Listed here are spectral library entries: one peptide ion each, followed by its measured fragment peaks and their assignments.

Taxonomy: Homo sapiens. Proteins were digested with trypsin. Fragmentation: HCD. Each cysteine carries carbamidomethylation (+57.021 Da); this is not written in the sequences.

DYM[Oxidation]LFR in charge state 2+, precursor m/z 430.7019
120.081	6	immonium F
136.075	28	immonium Y
146.060	6	?
158.092	3	y(1)-NH3
175.119	21	y(1)
188.070	5	?
190.097	3	?
191.081	6	?
206.081	5	?
208.953	3	?
230.081	6	?
233.091	8	?
234.075	2	?
251.102	100	a(2)
259.658	8	?
261.087	5	b(2)-H2O
279.096	8	b(2)
305.160	8	y(2)-NH3
316.129	2	?
322.186	23	y(2)
341.189	7	y(5)-CH4SO^2
359.028	3	?
360.028	8	?
361.025	7	?
362.134	6	b(3)-CH4SO
373.188	4	y(5)^2
381.183	3	?
389.696	5	?
398.702	9	precursor-CH4SO^2
408.122	3	b(3)-H2O
418.244	3	y(3)-NH3
426.132	10	b(3)
435.270	53	y(3)
445.255	6	?
491.285	9	?
501.282	7	?
518.308	65	y(4)-CH4SO
582.306	45	y(4)
691.355	15	?
755.353	15	?
Conf.: 99%

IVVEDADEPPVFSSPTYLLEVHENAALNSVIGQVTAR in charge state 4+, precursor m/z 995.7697
120.082	14	immonium F
175.120	8	y(1)
185.166	15	a(2)
213.161	24	b(2)
246.157	9	y(2)
294.183	8	internal-PPV
347.205	10	y(3)
431.143	6	internal-EDAD
441.265	7	?
446.275	7	y(4)
484.738	9	?
496.990	9	?
509.995	26	?
528.281	9	internal-PPVFS
530.213	7	?
574.332	9	y(5)
627.339	7	b(6)
631.357	75	y(6)
724.975	15	?
742.365	11	b(7)
744.442	100	y(7)
772.336	8	?
843.517	19	y(8)
853.400	9	b(8)-H2O
871.409	38	b(8)
930.542	16	y(9)
968.470	7	b(9)
977.007	7	?
1031.554	9	?
1037.222	9	y(29)^3
1037.556	22	y(29)^3 isotope
1044.583	19	y(10)
1125.076	7	?
1134.571	9	?
1164.575	13	b(11)
1240.160	7	?
1248.187	16	y(23)^2
1249.660	10	?
1335.203	7	y(25)^2
1409.240	9	?
Conf.: 99%

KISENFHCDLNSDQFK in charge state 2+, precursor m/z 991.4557
147.113	19	y(1)
235.119	28	?
294.182	32	y(2)
405.212	32	y(3)-NH3
422.240	47	y(3)
604.794	16	?
624.294	26	y(5)
635.371	23	?
689.847	18	?
738.339	21	y(6)
780.836	21	b(13)^2
788.358	50	?
797.364	49	?
797.863	59	?
844.868	22	b(14)^2
845.378	34	?
851.430	38	y(7)
856.426	33	b(7)
870.873	46	y(14)^2
918.898	28	y(15)-NH3^2
927.413	18	y(15)^2
927.908	25	y(15)^2 isotope
966.451	17	y(8)
974.439	18	?
981.987	20	?
982.458	40	precursor-H2O^2
982.947	100	precursor-NH3^2
1016.448	16	b(8)
1113.450	15	?
1114.465	16	b(9)-NH3
1126.482	46	y(9)
1131.490	25	b(9)
1244.575	19	b(10)
1263.534	36	y(10)
1359.615	18	?
1377.680	63	?
1410.609	16	y(11)
1411.611	17	y(11) isotope
1524.644	16	y(12)
1560.660	30	b(13)
Conf.: 99%

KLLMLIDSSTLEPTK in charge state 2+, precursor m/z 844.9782
120.081	29	?
129.102	83	y(1)-H2O
147.113	25	y(1)
157.133	85	?
175.119	11	?
183.149	29	?
185.128	39	?
197.128	13	?
197.165	25	?
211.144	21	?
260.196	12	?
313.188	55	?
325.186	13	?
342.239	40	?
345.213	100	y(3)
358.215	12	internal-LLM
486.311	19	b(4)
503.317	22	?
515.291	19	?
586.289	21	?
599.396	27	b(5)
777.709	30	?
862.453	36	y(8)
971.474	20	?
972.482	22	?
977.468	44	y(9)
1003.496	12	?
1003.983	25	?
1054.002	57	?
1055.535	31	?
1073.563	39	?
1090.560	48	y(10)
1110.558	27	?
1136.542	11	?
1166.057	21	?
1174.556	19	?
1203.651	39	y(11)
1334.679	34	y(12)
1344.734	24	b(12)
1447.760	34	y(13)
Conf.: 99%